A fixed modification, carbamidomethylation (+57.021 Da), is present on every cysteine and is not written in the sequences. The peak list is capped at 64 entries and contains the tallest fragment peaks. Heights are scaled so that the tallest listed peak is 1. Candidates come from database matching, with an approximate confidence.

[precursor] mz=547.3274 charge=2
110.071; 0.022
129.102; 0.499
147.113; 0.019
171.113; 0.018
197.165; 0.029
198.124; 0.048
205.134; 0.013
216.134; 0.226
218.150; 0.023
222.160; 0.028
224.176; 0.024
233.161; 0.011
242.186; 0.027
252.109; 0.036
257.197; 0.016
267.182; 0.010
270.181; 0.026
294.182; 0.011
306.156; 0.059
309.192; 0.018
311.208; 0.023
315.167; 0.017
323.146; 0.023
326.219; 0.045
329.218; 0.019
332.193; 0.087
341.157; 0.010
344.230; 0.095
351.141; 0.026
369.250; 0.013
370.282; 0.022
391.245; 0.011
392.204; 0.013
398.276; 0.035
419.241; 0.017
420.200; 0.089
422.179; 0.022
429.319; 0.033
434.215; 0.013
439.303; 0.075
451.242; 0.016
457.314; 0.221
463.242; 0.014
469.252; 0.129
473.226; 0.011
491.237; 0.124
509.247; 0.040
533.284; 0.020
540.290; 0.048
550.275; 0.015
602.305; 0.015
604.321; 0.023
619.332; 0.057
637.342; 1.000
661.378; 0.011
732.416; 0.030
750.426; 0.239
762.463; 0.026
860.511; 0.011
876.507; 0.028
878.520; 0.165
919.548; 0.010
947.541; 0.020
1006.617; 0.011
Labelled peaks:
y1: 147.113
y2: 218.150
y3: 332.193
y4: 469.252
y5: 540.290
y6: 637.342
y7: 750.426
y8: 878.520
y9: 1006.617
b2: 216.134
b3: 344.230
b4: 457.314
b7: 762.463
b8: 876.507
b9: 947.541
y1-H2O: 129.102
y3-NH3: 315.167
y4-H2O: 451.242
b2-H2O: 198.124
b3-H2O: 326.219
b4-H2O: 439.303
a4: 429.319
a9: 919.548
KI internal: 242.186
HN internal: 252.109
KK internal: 257.197
PAH internal: 306.156
AHN internal: 323.146
KKI internal: 370.282
IPAH internal: 419.241
PAHN internal: 420.200
PAHNA internal: 491.237
imm H: 110.071
Ranking:
- SKKIPAHNAK	high, 99%
Formula: C48H84N16O13
Monoisotopic mass: 1092.6404 Da
Error: -0.1 ppm
Share of listed intensity explained: 85%
Cleavages seen: 9 of 9
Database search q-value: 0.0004
Taxon: Caenorhabditis elegans
Cleavage: one end was not made by the enzyme
Order taken from the database: none

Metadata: The sample analysed here came from Caenorhabditis elegans. Experimental condition: strain: syp-4::ha(ie29); gfp::cosa-1(meIs8); genotype: HA-tagged SYP-4, GFP-tagged COSA-1; material: meiotic nuclei from germline; time: young adult (48 hours after L1); medium: peptone-enriched nematode growth medium with E. coli OP50; treatment: bait: anti-HA antibody (SYP-4::HA); extract: anti-HA immunoprecipitation, in-gel digestion. enzyme=chymotrypsin.